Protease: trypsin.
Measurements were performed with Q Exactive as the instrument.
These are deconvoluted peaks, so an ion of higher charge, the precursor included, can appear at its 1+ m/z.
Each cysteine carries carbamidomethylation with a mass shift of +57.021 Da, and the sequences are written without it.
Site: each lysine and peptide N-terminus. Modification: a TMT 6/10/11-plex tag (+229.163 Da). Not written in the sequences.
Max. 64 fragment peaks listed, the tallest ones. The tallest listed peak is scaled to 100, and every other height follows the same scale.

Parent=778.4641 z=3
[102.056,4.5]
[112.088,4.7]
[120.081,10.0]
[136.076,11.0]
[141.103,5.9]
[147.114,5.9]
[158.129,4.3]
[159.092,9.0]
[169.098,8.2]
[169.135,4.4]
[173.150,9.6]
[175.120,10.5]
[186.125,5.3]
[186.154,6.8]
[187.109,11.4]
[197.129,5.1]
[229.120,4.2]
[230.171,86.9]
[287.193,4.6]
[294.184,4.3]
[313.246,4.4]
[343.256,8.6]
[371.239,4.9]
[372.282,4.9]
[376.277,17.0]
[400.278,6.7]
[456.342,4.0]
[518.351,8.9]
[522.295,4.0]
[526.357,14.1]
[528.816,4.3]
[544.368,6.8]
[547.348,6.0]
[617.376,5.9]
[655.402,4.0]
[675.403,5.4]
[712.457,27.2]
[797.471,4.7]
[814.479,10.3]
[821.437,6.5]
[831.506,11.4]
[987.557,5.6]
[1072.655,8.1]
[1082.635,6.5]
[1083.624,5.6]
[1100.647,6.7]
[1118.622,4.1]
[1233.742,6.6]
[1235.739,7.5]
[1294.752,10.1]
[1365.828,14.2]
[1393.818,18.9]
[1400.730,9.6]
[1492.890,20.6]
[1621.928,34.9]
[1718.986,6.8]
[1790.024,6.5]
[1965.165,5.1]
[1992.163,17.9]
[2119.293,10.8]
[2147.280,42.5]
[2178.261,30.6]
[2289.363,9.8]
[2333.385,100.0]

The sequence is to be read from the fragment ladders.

A neutral mass of 2332.370 Da follows from the precursor at m/z 778.4641 with charge 3+.

With water plus a proton (19.018) as the starting point, the y ladder from the C-terminus reads:
y2 187.109: +168.091 = a mass that would fit A + P
y3 544.368: +357.259 = K(+229.16)
y5 712.457: +168.089 = a mass that would fit A + P
y(n) 1233.742: +521.285 = a stretch of undetermined residues
Last y -> MH+ (whole peptide): 1099.64 = a stretch of undetermined residues

b ladder from the N-terminus, baseline proton = 1.007:
b1 287.193: +286.186 = G with the terminal +229.16
b2 400.278: +113.085 = L/I
b3 547.348: +147.070 = F
b(n) 675.403: +128.055 = a mass that would fit Q, or A + G
b(n) 831.506: +156.103 = R
b(n) 1100.647: +269.141 = a stretch of undetermined residues
b(n) 1294.752: +194.105 = perhaps P + P
b(n) 1393.818: +99.066 = V
b(n) 1492.890: +99.072 = V
b(n) 1621.928: +129.038 = E
b(n) 1718.986: +97.058 = P
b(n) 1790.024: +71.038 = A
b(n) 2147.280: +357.256 = K(+229.16)
From the last b ion to the whole peptide (MH+ - H2O): 168.09 = a mass that would fit A + P

Putting the steps together: GLF(128.055 Da)R(269.141 Da)(194.105 Da)VVEPAK(168.091 Da). This is not a full sequence. L is written for L/I.

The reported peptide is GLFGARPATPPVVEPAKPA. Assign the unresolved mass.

128.055: GA, 128.059 by calculation
269.141: PAT, 269.138 by calculation
194.105: PP, 194.106 by calculation
168.091: PA, 168.090 by calculation
The peptide's calculated mass is 2332.367 Da.

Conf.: firm
Fragment assignments: 2333.385 p | 230.171 intact tag | 2147.280 b17 | 1621.928 b14 | 712.457 y5 | 1492.890 b13 | 1393.818 b12 | 1365.828 a12 | 526.357 y3-H2O | 831.506 b6 | 187.109 y2 | 2119.293 a17 | 814.479 b6-NH3 | 1294.752 b11 | 120.081 imm(F) | 169.098 y2-H2O | 1072.655 a9 | 1718.986 b15 | 544.368 y3 | 400.278 b2 | 1100.647 b9 | 1233.742 y10 | 1082.635 b9-H2O | 1790.024 b16 | 547.348 b3 | 617.376 y10²⁺ | 1083.624 b9-NH3 | 675.403 b5 | 372.282 a2 | 112.088 imm(R-NH3) | 287.193 b1 | 102.056 imm(E) | 294.184 PPV internal | 522.295 PPVVE internal | 655.402 EPAK internal